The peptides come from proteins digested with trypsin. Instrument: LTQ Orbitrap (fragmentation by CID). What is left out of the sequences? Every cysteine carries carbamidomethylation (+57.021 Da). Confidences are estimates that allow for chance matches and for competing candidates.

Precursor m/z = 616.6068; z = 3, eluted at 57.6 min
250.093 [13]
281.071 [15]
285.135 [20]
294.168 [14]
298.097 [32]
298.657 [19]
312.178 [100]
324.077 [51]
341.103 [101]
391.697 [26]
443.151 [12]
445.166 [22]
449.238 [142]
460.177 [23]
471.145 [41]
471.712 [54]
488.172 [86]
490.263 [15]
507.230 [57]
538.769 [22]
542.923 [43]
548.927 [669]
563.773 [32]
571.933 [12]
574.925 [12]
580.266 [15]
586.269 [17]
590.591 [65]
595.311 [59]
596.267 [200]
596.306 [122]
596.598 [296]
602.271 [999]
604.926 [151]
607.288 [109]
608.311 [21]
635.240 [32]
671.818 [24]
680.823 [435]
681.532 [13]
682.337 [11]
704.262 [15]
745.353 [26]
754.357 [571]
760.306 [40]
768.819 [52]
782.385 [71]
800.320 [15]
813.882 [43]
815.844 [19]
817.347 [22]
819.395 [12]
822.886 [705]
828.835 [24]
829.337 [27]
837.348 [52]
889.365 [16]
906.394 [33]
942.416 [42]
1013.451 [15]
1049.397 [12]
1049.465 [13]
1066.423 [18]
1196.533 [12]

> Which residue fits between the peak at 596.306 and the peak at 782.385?
A gap of 186.079 fits tryptophan (W), residue mass 186.079.

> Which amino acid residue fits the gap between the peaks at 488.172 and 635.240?
The spacing of 147.068 matches phenylalanine (F), whose residue mass is 147.068.

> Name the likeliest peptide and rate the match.
(+43.01)-CHFFSLACWFHHR
Probability: 0.85
Also possible: none in contention

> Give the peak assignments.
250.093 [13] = unknown
281.071 [15] = unknown
285.135 [20] = int(HF)
294.168 [14] = y2-H2O
298.097 [32] = unknown
298.657 [19] = y4 2+
312.178 [100] = y2
324.077 [51] = unknown
341.103 [101] = b2
391.697 [26] = y5 2+
443.151 [12] = unknown
445.166 [22] = unknown
449.238 [142] = y3
460.177 [23] = a3
471.145 [41] = unknown
471.712 [54] = y6 2+
488.172 [86] = b3
490.263 [15] = unknown
507.230 [57] = y7 2+
538.769 [22] = unknown
542.923 [43] = unknown
548.927 [669] = y12 3+
563.773 [32] = y8 2+
571.933 [12] = unknown
574.925 [12] = unknown
580.266 [15] = unknown
586.269 [17] = unknown
590.591 [65] = unknown
595.311 [59] = unknown
596.267 [200] = unknown
596.306 [122] = y4
596.598 [296] = unknown
602.271 [999] = unknown
604.926 [151] = unknown
607.288 [109] = y9 2+
608.311 [21] = unknown
635.240 [32] = b4
671.818 [24] = y10-H2O 2+
680.823 [435] = y10 2+
681.532 [13] = unknown
682.337 [11] = unknown
704.262 [15] = b5-H2O
745.353 [26] = y11-H2O 2+
754.357 [571] = y11 2+
760.306 [40] = unknown
768.819 [52] = b11 2+
782.385 [71] = y5
800.320 [15] = unknown
813.882 [43] = y12-H2O 2+
815.844 [19] = unknown
817.347 [22] = b6-H2O
819.395 [12] = unknown
822.886 [705] = y12 2+
828.835 [24] = unknown
829.337 [27] = unknown
837.348 [52] = b12 2+
889.365 [16] = unknown
906.394 [33] = b7
942.416 [42] = y6
1013.451 [15] = y7
1049.397 [12] = unknown
1049.465 [13] = unknown
1066.423 [18] = b8
1196.533 [12] = y9-NH3